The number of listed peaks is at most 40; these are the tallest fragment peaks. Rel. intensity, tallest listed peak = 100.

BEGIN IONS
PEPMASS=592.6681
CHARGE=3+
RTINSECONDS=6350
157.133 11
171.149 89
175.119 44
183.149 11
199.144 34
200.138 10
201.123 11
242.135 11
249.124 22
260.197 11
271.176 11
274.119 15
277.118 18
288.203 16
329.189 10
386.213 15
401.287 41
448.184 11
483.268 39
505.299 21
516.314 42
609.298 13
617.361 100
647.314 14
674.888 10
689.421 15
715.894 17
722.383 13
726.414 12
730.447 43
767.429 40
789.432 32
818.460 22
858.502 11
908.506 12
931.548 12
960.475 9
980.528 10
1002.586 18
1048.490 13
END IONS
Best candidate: VVFGQDKAIEALSSAIK
Conf.: high, 99%
PTMs: none
Calculated mass: 1774.9829 Da
Intensity explained: 32%
Bond coverage: 8 of 16
Peak annotations: a2 = 171.15, b2 = 199.14, y4-NH3 2+ = 201.12, y2 = 260.20, int(FGQD) = 448.18, y5 = 505.30, y7 = 689.42, y14 2+ = 715.89, y15 2+ = 789.43, y8 = 818.46, y9 = 931.55, y10 = 1002.59
Apparently also in the isolation window: AKEFELSDGALTDIIR/3 at m/z 593.31, with y1 = 175.12, b2 = 200.14, y2 = 288.20, y3 = 401.29, y4 = 516.31, y5 = 617.36, y6 = 730.45, y8 = 858.50, b10 = 1048.49

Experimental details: The study's record names Alteromonas macleodii and Ruegeria pomeroyi DSS-3. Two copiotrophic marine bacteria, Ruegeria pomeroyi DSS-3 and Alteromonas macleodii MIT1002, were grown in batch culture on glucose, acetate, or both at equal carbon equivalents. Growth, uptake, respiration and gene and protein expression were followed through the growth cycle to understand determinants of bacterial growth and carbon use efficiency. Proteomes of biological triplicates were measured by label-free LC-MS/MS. Sample details: strain: DSS-3; material: cells; medium: glucose + acetate. The digestion used trypsin. Instrument for these spectra: Orbitrap Fusion.